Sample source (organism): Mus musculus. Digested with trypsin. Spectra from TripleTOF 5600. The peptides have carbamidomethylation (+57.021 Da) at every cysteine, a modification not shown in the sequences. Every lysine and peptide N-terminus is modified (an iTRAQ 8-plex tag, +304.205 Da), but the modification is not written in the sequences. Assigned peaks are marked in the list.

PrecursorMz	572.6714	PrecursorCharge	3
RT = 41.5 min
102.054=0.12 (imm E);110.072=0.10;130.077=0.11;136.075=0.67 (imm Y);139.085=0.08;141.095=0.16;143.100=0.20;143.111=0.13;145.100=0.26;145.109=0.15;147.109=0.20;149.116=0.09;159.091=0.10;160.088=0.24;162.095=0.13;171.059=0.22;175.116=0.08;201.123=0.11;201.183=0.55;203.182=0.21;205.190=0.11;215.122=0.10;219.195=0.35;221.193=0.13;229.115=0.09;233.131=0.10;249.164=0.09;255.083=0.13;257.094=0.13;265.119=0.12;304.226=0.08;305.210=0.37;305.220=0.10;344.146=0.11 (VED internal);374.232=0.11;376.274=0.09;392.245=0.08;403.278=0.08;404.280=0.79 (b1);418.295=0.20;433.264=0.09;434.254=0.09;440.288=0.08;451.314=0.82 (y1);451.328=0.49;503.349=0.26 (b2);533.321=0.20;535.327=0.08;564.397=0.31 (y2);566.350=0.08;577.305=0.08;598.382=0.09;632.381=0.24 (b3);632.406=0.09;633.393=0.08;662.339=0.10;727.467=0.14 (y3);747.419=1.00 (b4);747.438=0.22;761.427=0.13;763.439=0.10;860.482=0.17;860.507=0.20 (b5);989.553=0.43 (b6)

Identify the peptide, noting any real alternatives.
VVEDIEYLK (prob. 99%)

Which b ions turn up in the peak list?
b1, b2, b3, b4, b5 and b6.

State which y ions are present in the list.
y1, y2 and y3.

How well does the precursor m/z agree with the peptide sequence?
Using the theoretical m/z of 572.6728, one obtains an error of -2.5 ppm.

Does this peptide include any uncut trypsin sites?
Count: 0.